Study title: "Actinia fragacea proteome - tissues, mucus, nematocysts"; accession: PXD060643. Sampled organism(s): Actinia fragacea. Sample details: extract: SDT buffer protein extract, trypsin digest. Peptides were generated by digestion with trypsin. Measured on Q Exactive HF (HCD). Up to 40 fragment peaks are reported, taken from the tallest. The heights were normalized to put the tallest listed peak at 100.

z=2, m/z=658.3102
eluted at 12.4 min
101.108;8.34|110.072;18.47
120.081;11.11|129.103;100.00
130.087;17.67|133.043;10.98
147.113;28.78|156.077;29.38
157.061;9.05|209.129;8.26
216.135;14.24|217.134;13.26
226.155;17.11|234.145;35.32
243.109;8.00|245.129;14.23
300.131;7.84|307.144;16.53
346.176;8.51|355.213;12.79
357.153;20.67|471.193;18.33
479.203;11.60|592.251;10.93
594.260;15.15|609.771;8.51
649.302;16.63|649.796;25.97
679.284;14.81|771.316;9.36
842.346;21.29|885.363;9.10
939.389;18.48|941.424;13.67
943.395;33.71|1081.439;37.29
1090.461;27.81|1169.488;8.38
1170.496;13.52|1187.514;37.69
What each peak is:
ion	m/z
y1	147.113
y6	592.251
y7	679.284
y8	842.346
y9	943.395
y10	1090.461
y11	1187.514
y11++	594.260
b2	226.155
b8	941.424
y1-H2O	129.103
y1-NH3	130.087
y11-NH3	1170.496
b2-NH3	209.129
b3-H2O	355.213
a1	101.108
parent-H2O++	649.302
parent-NH3++	649.796
internal-PF-CO	217.134
internal-PF	245.129
internal-PFT	346.176
imm. F	120.081
imm. C(cam)	133.043
Best match: KPFTYSGC(cam)GGNK
Conf.: high
Modified residues: carbamidomethylation on C8; Calculated mass: 1314.6027 Da; Intensity explained: 63%; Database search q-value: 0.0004